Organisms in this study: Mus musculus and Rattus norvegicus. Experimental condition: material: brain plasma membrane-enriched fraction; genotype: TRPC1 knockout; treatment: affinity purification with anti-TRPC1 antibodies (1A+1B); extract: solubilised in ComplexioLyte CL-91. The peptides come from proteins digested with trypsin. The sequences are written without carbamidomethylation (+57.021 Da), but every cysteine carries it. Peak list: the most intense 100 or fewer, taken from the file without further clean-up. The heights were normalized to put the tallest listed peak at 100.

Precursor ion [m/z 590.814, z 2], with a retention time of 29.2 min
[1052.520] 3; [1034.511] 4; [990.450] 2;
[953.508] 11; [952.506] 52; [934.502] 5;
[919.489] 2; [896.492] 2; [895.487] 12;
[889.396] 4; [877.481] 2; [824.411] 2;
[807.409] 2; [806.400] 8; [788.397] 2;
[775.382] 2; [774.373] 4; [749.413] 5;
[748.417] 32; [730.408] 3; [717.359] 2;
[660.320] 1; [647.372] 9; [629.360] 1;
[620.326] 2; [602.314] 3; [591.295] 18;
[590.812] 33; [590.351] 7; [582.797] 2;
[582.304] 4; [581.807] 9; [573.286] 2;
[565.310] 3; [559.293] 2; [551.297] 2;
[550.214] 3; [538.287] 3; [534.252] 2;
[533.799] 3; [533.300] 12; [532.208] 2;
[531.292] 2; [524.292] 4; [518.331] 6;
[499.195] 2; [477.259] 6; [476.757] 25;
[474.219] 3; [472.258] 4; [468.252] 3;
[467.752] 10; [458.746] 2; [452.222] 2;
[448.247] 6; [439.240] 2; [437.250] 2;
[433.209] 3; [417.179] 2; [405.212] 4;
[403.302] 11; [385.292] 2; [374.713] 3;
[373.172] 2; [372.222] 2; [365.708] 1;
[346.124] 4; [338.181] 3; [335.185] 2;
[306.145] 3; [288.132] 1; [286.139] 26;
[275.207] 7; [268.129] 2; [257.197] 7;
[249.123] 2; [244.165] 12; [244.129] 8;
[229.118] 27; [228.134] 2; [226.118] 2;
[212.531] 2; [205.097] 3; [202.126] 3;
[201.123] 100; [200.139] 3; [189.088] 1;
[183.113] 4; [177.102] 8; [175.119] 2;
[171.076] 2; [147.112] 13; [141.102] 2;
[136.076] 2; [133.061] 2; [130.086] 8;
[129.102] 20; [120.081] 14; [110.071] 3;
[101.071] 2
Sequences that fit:
1. DLGFTEDKKK (99%)
Molecular formula: C52H85N13O18; Theoretical neutral mass: 1179.6136 Da; Bonds covered: 9 of 9; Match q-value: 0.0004; Protein's organism: Mus musculus; Precursor neutral mass: 1179.613 Da; Order not shown by the fragments: none
Annotation: [(147.112, "y1"), (275.207, "y2"), (403.302, "y3"), (518.331, "y4"), (647.372, "y5"), (748.417, "y6"), (374.713, "y6++"), (895.487, "y7"), (448.247, "y7++"), (952.506, "y8"), (476.757, "y8++"), (533.300, "y9++"), (229.118, "b2"), (286.139, "b3"), (433.209, "b4"), (534.252, "b5"), (1034.511, "b9"), (129.102, "y1-H2O"), (130.086, "y1-NH3"), (257.197, "y2-H2O"), (385.292, "y3-H2O"), (629.360, "y5-H2O"), (730.408, "y6-H2O"), (365.708, "y6-H2O++"), (877.481, "y7-H2O"), (439.240, "y7-H2O++"), (934.502, "y8-H2O"), (467.752, "y8-H2O++"), (524.292, "y9-H2O++"), (268.129, "b3-H2O"), (889.396, "b8-NH3"), (201.123, "a2"), (405.212, "a4"), (581.807, "prec-H2O++"), (590.812, "prec++"), (177.102, "internal GF-CO"), (205.097, "internal GF"), (244.129, "internal DK"), (249.123, "internal FT"), (288.132, "internal GFT-H2O"), (306.145, "internal GFT"), (346.124, "internal TED"), (372.222, "internal DKK"), (373.172, "internal EDK"), (474.219, "internal TEDK"), (120.081, "imm F"), (202.126, "a2 isotope"), (468.252, "y8-H2O++ isotope"), (477.259, "y8++ isotope"), (533.799, "y9++ isotope"), (582.304, "prec-H2O++ isotope"), (582.797, "prec-H2O++ 2nd isotope"), (749.413, "y6 isotope"), (896.492, "y7 isotope"), (953.508, "y8 isotope")]